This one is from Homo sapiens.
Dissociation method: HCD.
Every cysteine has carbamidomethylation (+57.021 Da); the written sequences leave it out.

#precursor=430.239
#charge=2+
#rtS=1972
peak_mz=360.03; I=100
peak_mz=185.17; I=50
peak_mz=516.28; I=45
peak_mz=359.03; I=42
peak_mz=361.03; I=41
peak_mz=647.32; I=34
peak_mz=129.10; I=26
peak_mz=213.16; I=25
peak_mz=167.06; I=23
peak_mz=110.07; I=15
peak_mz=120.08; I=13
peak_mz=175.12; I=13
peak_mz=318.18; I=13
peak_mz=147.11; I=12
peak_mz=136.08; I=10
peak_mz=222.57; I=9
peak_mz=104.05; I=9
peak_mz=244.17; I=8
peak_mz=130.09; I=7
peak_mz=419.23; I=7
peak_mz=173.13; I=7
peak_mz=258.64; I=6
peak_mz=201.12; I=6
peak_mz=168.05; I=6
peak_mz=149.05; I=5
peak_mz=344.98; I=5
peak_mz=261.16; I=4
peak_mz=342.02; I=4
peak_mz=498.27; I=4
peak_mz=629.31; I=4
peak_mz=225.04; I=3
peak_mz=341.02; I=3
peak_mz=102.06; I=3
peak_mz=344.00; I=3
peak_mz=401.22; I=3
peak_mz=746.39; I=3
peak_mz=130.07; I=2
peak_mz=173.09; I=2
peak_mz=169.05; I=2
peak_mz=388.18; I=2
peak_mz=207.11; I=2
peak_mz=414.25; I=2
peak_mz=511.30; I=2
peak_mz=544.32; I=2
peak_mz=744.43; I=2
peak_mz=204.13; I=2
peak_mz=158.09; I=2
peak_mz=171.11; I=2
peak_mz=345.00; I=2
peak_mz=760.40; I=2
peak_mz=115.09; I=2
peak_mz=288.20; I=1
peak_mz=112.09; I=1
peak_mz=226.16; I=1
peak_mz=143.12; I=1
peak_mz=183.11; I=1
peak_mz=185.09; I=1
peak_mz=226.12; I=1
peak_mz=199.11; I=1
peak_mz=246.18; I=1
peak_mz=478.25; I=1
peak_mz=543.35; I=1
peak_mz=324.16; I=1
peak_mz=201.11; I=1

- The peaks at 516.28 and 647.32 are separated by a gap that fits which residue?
  Spacing 131.04 -> methionine (M), residue mass 131.04.

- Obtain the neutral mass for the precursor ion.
  With 1.00728 as the proton mass, (m/z − 1.00728) × 2 = 858.463 Da.

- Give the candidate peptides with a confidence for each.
  LVMPTGGGK - 99%

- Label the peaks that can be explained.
  147.11 is y1 | 204.13 is y2 | 261.16 is y3 | 318.18 is y4 | 419.23 is y5 | 516.28 is y6 | 258.64 is y6(2+) | 647.32 is y7 | 324.16 is y7(2+) | 746.39 is y8 | 213.16 is b2 | 129.10 is y1-H2O | 130.09 is y1-NH3 | 401.22 is y5-H2O | 498.27 is y6-H2O | 629.31 is y7-H2O | 185.17 is a2 | 104.05 is Imm-M

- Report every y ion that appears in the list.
  y1, y2, y3, y4, y5, y6, y7 and y8.

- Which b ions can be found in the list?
  b2.

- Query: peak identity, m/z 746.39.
  The ion observed at m/z 746.39 is y8. It represents the last 8 residues (VMPTGGGK), charge 1+.

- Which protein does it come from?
  ATP-dependent DNA helicase Q1 (RECQL, P46063), residues 111 to 119.